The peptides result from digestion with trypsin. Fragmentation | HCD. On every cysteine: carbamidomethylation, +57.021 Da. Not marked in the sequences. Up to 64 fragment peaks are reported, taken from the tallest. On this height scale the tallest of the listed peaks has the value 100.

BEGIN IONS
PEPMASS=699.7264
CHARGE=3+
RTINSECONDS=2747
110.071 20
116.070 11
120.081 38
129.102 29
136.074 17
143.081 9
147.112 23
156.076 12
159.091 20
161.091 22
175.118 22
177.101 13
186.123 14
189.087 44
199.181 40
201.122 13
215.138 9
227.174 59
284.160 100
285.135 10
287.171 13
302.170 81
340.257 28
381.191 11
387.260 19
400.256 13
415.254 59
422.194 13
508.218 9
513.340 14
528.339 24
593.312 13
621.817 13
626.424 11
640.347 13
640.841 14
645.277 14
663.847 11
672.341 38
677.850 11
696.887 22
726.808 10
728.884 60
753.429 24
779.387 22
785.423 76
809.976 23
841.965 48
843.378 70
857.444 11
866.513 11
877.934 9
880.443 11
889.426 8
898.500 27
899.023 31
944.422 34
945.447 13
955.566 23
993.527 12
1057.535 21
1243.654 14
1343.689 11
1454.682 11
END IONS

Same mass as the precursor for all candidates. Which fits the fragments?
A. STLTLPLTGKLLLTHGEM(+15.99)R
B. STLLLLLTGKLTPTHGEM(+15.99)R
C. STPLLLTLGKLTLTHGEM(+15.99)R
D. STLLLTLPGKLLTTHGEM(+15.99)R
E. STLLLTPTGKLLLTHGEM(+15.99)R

Pick B, STLLLLLTGKLTPTHGEM(+15.99)R. Series b and y, matched ions: 6 for A, 17 for B, 4 for C, 10 for D and 10 for E.

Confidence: 99%
Interpreted peaks: 110.071 is imm. H, 161.091 is a2, 175.118 is y1, 186.123 is internal-GK, 189.087 is b2, 199.181 is internal-LL-CO, 215.138 is internal-TL, 227.174 is internal-LL, 284.160 is b3-H2O, 287.171 is internal-TGK, 302.170 is b3, 340.257 is internal-LLL, 387.260 is a4, 400.256 is internal-LTGK, 415.254 is b4, 422.194 is y7^2+, 508.218 is y4, 528.339 is b5, 593.312 is y10^2+, 621.817 is y11^2+, 645.277 is y5, 672.341 is y12^2+, 696.887 is y13-CH4SO^2+, 728.884 is y13^2+, 753.429 is y14-CH4SO^2+, 785.423 is y14^2+, 841.965 is y15^2+, 843.378 is y7, 866.513 is y16-CH4SO^2+, 898.500 is y16^2+, 944.422 is y8